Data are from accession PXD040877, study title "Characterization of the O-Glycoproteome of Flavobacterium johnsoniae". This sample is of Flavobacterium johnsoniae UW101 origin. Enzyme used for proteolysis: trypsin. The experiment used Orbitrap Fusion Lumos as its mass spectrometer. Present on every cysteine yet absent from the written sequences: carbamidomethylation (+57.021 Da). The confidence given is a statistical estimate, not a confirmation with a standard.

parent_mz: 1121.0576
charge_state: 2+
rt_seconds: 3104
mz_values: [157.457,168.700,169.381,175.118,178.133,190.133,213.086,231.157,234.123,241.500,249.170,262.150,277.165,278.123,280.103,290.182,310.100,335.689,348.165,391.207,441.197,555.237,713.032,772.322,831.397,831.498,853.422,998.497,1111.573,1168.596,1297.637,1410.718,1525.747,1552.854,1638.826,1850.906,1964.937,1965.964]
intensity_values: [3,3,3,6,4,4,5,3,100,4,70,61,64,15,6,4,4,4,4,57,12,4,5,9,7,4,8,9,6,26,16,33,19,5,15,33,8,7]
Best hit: [+26.0157]-IHNPDLDIEGLLLTMYDSR (prob. 90%)
Mods: an acetaldehyde adduct on the N-terminus
Calculated monoisotopic mass: 2240.1147 Da
Precursor error: -6.3 ppm
Intensity explained: 70%
Source protein: Cobyrinic acid a,c-diamide synthase (Fjoh_0202, A5FNH7)
Organism: Flavobacterium johnsoniae
Measured neutral mass: 2240.101 Da
Peak annotations:
* 175.118 = y1
* 213.086 = internal PD
* 249.170 = a2
* 262.150 = y2
* 277.165 = b2
* 391.207 = b3
* 441.197 = internal PDLD
* 772.322 = y6
* 831.397 = b7
* 998.497 = y8
* 1111.573 = y9
* 1168.596 = y10
* 1297.637 = y11
* 1410.718 = y12
* 1525.747 = y13
* 1638.826 = y14
* 1850.906 = y16
* 1964.937 = y17